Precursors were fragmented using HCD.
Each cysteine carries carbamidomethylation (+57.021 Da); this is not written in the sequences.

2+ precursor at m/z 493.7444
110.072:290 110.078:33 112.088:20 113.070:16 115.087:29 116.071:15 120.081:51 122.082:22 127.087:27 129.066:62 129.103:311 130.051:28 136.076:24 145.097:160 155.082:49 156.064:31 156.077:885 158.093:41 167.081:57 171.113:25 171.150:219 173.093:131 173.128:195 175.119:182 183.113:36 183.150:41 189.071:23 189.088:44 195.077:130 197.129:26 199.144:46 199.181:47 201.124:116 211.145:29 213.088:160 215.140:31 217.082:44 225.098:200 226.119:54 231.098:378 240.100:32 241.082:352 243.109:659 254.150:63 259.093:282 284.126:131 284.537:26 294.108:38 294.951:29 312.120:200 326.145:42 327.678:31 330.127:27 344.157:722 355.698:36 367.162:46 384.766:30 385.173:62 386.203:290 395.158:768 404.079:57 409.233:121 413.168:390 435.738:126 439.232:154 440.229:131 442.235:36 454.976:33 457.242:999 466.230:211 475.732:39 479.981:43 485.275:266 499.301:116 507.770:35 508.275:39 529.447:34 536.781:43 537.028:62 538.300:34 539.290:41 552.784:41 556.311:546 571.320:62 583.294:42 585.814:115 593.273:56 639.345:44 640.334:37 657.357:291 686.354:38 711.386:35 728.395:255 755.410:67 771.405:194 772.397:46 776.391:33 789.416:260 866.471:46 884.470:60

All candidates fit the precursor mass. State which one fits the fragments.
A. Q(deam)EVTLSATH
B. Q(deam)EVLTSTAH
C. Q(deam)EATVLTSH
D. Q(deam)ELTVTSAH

It's C: Q(deam)EATVLTSH.

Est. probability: 0.99
Peak labels: 110.072: immonium H, 145.097: internal-AT-CO, 155.082: internal-AT-H2O, 156.077: y1+, 173.093: internal-AT, 173.128: internal-TV-CO, 183.113: internal-TV-H2O, 189.088: internal-TS, 197.129: internal-LT-H2O, 201.124: internal-TV, 215.140: internal-LT, 225.098: y2-H2O+, 231.098: a2+, 241.082: b2-H2O+, 243.109: y2+, 259.093: b2+, 312.120: b3-H2O+, 326.145: y3-H2O+, 330.127: b3+, 344.157: y3+, 355.698: y7-H2O++, 413.168: b4-H2O+, 439.232: y4-H2O+, 457.242: y4+, 538.300: y5-H2O+, 556.311: y5+, 639.345: y6-H2O+, 657.357: y6+, 728.395: y7+